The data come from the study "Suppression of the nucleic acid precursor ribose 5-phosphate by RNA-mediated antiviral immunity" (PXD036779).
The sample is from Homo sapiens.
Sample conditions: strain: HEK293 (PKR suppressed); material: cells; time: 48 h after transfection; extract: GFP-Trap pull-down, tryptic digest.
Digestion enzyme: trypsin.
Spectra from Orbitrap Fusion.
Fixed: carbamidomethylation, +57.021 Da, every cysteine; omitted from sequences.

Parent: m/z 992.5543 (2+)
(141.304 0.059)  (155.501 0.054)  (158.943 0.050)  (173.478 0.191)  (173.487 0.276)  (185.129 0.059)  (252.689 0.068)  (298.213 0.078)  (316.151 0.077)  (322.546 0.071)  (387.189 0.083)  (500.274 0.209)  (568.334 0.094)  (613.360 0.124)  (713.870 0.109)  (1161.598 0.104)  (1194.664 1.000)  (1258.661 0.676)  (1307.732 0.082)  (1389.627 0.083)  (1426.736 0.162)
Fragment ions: 1426.736 = y13, 713.870 = y13^2, 185.129 = b2, 298.213 = b3
Best hit: LAIIFLPM(ox)FTFTAGNALK (60%) / anything else (40%)
Precursor neutral mass: 1983.094 Da